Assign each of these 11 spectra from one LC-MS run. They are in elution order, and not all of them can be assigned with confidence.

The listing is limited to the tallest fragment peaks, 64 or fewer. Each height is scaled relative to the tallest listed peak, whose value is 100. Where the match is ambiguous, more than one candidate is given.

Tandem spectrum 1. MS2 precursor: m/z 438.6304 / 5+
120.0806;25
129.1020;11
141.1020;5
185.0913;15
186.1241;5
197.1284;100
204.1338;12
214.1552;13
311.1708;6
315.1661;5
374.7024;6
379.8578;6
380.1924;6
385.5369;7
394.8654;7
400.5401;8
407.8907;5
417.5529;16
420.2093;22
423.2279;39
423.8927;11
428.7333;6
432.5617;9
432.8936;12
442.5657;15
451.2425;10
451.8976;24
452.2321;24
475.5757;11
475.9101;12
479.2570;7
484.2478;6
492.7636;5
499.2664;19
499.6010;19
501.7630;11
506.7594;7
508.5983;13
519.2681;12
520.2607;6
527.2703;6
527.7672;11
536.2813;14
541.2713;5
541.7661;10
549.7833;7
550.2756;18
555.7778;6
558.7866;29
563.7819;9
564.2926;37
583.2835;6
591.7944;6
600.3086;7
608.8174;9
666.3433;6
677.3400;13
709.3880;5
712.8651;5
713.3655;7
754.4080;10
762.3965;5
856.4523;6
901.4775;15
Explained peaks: imm F (120.0806), y1-H2O (129.1020), y2-H2O (186.1241), y2 (204.1338), y3-H2O (315.1661), y7-NH3^2+ (374.7024), y4 (420.2093), b11^3+ (451.8976), b11^3+ iso1 (452.2321), b12^3+ (475.5757), b12^3+ iso1 (475.9101), y9-H2O^2+ (506.7594), b13^3+ (508.5983), y5 (519.2681), b4 (520.2607), y6 (666.3433), b11^2+ (677.3400), b12^2+ (712.8651), b12^2+ iso1 (713.3655), b13^2+ (762.3965)
Best match: ERPHEGTRPVH(cam)AVFVSEGK
Confidence in the match: doubtful
Could also be: ERPHE(cam)GTRPVHAVFVSEGK, doubtful; ERPH(cam)EGTRPVHAVFVSEGK, doubtful
The fragments leave the site open.
Precursor neutral mass: 2188.116 Da

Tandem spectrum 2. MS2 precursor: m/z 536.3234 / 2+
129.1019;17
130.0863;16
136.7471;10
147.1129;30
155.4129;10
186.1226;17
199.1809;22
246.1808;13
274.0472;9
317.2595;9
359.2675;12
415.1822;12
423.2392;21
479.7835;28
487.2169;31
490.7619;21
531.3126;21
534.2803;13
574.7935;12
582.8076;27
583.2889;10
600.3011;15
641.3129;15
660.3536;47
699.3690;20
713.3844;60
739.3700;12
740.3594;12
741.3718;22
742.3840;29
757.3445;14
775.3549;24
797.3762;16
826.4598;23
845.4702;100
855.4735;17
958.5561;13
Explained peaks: y1-H2O (129.1019), y1-NH3 (130.0863), y1 (147.1129), a2 (199.1809), y2 (246.1808), y3 (359.2675), EGDI internal (415.1822), y7^2+ (423.2392), y8^2+ (479.7835), K(cam)EGD internal (487.2169), y5 (531.3126), y6 (660.3536), b6 (713.3844), b7 (826.4598), y7 (845.4702), y8 (958.5561)
Best match: LIK(cam)EGDIVK
Confidence in the match: leaning
Precursor neutral mass: 1070.632 Da

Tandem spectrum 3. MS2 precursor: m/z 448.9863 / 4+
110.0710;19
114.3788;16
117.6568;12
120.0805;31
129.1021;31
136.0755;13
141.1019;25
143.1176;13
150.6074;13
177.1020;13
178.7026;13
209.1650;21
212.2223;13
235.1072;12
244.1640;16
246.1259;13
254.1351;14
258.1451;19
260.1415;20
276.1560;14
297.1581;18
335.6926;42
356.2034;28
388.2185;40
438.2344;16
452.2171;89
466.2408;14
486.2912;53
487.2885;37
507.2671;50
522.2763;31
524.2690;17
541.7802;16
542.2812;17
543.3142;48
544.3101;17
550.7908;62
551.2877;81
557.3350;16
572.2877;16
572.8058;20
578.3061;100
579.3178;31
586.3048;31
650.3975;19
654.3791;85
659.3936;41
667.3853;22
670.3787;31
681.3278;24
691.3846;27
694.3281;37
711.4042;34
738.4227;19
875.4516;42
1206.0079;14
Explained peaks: imm H (110.0710), y1-H2O (129.1021), AVS internal (258.1451), a2 (260.1415), PAGA internal (297.1581), y4-CH4SO (388.2185), b7^2+ (438.2344), y4 (452.2171), y5-CH4SO (487.2885), b9^2+ (522.2763), b4 (524.2690), b10-H2O^2+ (541.7802), b10-H2O^2+ iso1 (542.2812), b10^2+ (550.7908), y5 (551.2877), b11^2+ (586.3048), b7 (875.4516)
Best match: C(pam)IVHIHTPAGAAVSAM(ox)K
Confidence in the match: doubtful
Precursor neutral mass: 1791.916 Da

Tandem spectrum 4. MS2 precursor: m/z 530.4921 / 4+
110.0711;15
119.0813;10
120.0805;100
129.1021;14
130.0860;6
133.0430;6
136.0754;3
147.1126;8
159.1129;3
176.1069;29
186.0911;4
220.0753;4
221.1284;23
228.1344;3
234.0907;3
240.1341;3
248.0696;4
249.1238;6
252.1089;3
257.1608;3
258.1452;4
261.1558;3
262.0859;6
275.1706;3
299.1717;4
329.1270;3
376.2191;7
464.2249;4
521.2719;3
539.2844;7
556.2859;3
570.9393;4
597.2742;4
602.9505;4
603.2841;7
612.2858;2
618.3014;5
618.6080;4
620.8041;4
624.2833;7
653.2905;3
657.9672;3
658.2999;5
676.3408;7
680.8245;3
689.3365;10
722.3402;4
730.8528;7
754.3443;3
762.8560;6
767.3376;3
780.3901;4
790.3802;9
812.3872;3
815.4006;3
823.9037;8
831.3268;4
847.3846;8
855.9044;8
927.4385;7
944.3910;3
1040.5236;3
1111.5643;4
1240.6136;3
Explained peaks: imm H (110.0711), imm F (120.0805), y1-H2O (129.1021), y1-NH3 (130.0860), imm C(cam) (133.0430), imm Y (136.0754), y1 (147.1126), C(cam)S-CO internal (220.0753), a2 (221.1284), TC(cam)-CO internal (234.0907), C(cam)S internal (248.0696), b2 (249.1238), HN internal (252.1089), y2-H2O (257.1608), y2-NH3 (258.1452), TC(cam) internal (262.0859), y2 (275.1706), y3 (376.2191), y7^2+ (464.2249), y4-H2O (521.2719), y4 (539.2844), y9^2+ (556.2859), y14^3+ (570.9393), y10^2+ (620.8041), y15^3+ (624.2833), y16^3+ (657.9672), y16^3+ iso1 (658.2999), y5 (676.3408), y11-NH3^2+ (680.8245), y11^2+ (689.3365), y12-CH4SO^2+ (730.8528), y12-NH3^2+ (754.3443), y12^2+ (762.8560), y13-CH4SO^2+ (780.3901), y6 (790.3802), y13^2+ (812.3872), y14-CH4SO^2+ (823.9037), y14-NH3^2+ (847.3846), y14^2+ (855.9044), y7 (927.4385), b8-CH4SO (944.3910), y8 (1040.5236), y9 (1111.5643), y10 (1240.6136)
Best match: FTC(cam)SVM(ox)HEALHNHYTQK
Confidence in the match: confident
Matched intensity: 78%
Bond coverage: 16 of 16
Precursor neutral mass: 2117.939 Da
Order not fixed by the main ion series: none

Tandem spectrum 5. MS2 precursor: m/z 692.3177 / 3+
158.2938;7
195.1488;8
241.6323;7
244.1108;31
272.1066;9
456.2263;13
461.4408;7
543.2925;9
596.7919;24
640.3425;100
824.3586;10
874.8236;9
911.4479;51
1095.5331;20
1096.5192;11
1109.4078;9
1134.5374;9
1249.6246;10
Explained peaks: b2 (244.1108), PC(pam) internal (272.1066), y8^2+ (456.2263), y5 (543.2925), y11^2+ (596.7919), y6 (640.3425), y8 (911.4479), y10 (1095.5331)
Best match: GWGQQDGPGPPSPC(pam)PSPSPR
Confidence in the match: tentative
Precursor neutral mass: 2073.931 Da

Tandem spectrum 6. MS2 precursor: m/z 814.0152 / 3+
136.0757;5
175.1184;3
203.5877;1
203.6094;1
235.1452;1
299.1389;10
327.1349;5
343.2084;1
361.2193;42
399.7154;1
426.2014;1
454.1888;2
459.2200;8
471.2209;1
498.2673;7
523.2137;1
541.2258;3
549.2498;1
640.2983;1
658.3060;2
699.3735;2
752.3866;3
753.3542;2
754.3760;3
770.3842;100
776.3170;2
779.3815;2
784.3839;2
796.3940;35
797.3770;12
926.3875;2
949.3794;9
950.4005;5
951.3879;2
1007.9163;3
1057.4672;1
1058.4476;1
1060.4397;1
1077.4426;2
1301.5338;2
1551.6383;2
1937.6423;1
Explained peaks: imm Y (136.0757), y1 (175.1184), a2 (299.1389), b2 (327.1349), b3 (426.2014), y4 (549.2498), y12^2+ (776.3170), y15^2+ (926.3875), y7 (949.3794), y16^2+ (1007.9163), y17^2+ (1057.4672), y8 (1077.4426), y10 (1301.5338), y12 (1551.6383)
Best match: YYVYNSVSYSHQPC(cam)E(me)DVC(cam)R
Confidence in the match: leaning
Could also be: YYVYNSVSYSHQPC(cam)ED(me)VC(cam)R, doubtful
The fragments leave the site open.
Precursor neutral mass: 2439.024 Da

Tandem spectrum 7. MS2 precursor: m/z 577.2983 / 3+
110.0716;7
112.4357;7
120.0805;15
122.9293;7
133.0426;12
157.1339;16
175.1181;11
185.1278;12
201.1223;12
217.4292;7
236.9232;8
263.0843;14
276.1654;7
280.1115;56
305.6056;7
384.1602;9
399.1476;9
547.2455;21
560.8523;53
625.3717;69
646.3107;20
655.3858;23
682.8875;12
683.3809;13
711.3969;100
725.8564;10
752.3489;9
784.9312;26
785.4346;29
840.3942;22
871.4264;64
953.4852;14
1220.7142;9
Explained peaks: imm F (120.0805), a1 (133.0426), y1 (175.1181), a2 (280.1115), y10^2+ (560.8523), y11^2+ (625.3717), y6 (655.3858), y12^2+ (682.8875), y13^2+ (711.3969), y14^2+ (784.9312), y14^2+ iso1 (785.4346)
Best match: C(cam)FGDEPVLRPAAQIR isolated at M+1
Confidence in the match: confident
Matched intensity: 57%
Bond coverage: 7 of 14
Precursor neutral mass: 1728.873 Da (M+1 peak)
Order not fixed by the main ion series: P6-R9, P10-I14

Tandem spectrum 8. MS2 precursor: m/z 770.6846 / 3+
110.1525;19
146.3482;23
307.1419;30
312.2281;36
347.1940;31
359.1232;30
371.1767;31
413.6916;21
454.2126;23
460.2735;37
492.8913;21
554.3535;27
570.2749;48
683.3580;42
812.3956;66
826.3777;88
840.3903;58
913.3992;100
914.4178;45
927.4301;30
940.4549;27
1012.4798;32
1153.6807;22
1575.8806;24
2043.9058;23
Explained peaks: y2 (307.1419), QDD internal (359.1232), b3 (371.1767), y7^2+ (413.6916), y3 (454.2126), b5 (570.2749), b6 (683.3580), b7 (812.3956), y7 (826.3777), y8 (913.3992), b8 (940.4549), y9 (1012.4798)
Best match: C(pam)PVAQLEQDDQVSPSSTFC(cam)K
Confidence in the match: leaning
Precursor neutral mass: 2309.032 Da

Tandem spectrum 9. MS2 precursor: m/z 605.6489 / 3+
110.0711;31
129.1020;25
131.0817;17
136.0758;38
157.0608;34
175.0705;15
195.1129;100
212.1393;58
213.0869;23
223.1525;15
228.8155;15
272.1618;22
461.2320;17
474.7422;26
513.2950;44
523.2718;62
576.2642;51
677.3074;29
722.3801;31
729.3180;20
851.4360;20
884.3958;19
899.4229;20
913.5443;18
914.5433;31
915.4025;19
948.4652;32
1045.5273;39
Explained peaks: y1-H2O (129.1020), a2 (131.0817), b3 (272.1618), y10^2+ (474.7422), y11^2+ (523.2718), y8 (722.3801), y9 (851.4360), y10 (948.4652), y11 (1045.5273)
Best match: SALLSPEAPPEGGGSFLGK isolated at M+1
Confidence in the match: fairly confident
Matched intensity: 32%
Bond coverage: 5 of 18
Precursor neutral mass: 1813.925 Da (M+1 peak)
Order not fixed by the main ion series: S1-L3, L4-A8, G12-K19

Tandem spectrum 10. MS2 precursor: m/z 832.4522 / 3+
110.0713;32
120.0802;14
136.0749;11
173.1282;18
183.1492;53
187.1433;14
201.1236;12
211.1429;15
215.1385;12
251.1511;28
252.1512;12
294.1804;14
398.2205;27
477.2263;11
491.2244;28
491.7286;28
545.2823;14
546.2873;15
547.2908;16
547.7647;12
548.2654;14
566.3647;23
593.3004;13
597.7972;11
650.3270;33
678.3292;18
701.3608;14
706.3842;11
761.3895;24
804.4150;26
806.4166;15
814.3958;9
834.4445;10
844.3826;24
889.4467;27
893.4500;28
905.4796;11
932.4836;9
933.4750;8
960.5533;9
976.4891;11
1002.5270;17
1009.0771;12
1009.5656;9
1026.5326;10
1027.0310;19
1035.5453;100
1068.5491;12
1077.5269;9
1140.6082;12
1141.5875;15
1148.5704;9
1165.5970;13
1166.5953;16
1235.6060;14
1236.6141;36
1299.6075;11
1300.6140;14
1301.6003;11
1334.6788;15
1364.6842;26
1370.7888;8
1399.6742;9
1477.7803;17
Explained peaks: imm H (110.0713), imm Y (136.0749), a2 (187.1433), b2 (215.1385), b3-H2O (294.1804), PSISAH internal (593.3004), y7 (761.3895), y15-H2O^2+ (834.4445), y8 (889.4467), y9 (1002.5270), y19-H2O^2+ (1026.5326), y19-NH3^2+ (1027.0310), y19^2+ (1035.5453), y21^2+ (1140.6082), y10-NH3 (1148.5704), y10 (1165.5970), y10 iso1 (1166.5953), y11 (1236.6141), y12 (1364.6842), y13 (1477.7803)
Best match: LTPIPSISAHLQAYLQGNTQVSR isolated at M+1
Confidence in the match: fairly confident
Matched intensity: 38%
Bond coverage: 9 of 22
Precursor neutral mass: 2494.335 Da (M+1 peak)
Order not fixed by the main ion series: L1-T2, P3-I4, P5-H10, G17-R23

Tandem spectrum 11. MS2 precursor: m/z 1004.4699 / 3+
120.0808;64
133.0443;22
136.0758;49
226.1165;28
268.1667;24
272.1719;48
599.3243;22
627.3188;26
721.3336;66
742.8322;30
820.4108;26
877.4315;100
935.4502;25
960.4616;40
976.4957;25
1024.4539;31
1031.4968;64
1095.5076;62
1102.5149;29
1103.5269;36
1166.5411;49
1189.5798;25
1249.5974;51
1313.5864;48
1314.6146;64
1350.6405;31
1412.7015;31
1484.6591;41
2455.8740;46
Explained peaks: imm F (120.0808), imm Y (136.0758), y6 (721.3336), b13^2+ (742.8322), y7 (820.4108), y8 (877.4315), y9-CH4SO (960.4616), y9 (1024.4539), y10-CH4SO (1031.4968), y10 (1095.5076), y11 (1166.5411), y12 (1313.5864), y13 (1412.7015), b13 (1484.6591)
Best match: SKDVVDYSEENFAIVFAAM(ox)GVNMETAR isolated at M+2
Confidence in the match: fairly confident
Matched intensity: 58%
Bond coverage: 9 of 26
Precursor neutral mass: 3010.388 Da (M+2 peak)
Order not fixed by the main ion series: S1-A13, N22-R27

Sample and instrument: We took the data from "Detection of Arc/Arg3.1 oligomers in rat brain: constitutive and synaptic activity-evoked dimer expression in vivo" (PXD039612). The sample derives from Rattus norvegicus. The enzyme used for digestion was trypsin. Mass spectrometer: Orbitrap Exploris 480. Fragmentation method: HCD.